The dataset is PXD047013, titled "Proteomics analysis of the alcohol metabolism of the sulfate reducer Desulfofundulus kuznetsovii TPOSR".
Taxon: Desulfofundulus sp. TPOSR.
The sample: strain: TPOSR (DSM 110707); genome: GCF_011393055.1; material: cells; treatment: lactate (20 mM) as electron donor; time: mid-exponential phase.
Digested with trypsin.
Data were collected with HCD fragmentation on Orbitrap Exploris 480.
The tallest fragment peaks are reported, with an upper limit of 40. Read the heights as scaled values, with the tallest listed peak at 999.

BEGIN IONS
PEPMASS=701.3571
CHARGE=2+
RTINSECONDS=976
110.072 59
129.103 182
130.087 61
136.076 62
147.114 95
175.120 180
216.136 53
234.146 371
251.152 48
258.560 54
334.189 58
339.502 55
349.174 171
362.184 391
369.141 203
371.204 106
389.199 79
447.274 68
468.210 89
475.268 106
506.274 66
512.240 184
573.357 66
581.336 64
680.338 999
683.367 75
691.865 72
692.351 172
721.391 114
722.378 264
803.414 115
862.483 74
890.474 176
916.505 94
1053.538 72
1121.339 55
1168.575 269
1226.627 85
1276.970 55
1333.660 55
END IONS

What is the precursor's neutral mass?
By the relation M = (m/z − 1.00728) × 2, M is 1400.700 Da.

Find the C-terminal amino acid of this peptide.
Residue: lysine (K).

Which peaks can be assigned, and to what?
y1 +K at 147.11, y2 +S at 234.15, y3 +N(+0.98) at 349.17, y4 +Y at 512.24, y6 +PI at 722.38, b3 +RDV at 371.20, b6 +PPD at 680.34, b7^2 +P at 389.20, b8 +I at 890.47, b9 +Y at 1053.54, b10 +N(+0.98) at 1168.58, y1-H2O at 129.10, y1-NH3 at 130.09, y2-H2O at 216.14, a8 at 862.48, prec-H2O^2 at 692.35, Imm-Y at 136.08

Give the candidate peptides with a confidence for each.
RDVPPDPIYN(+0.98)SK
Confidence in the match: 99%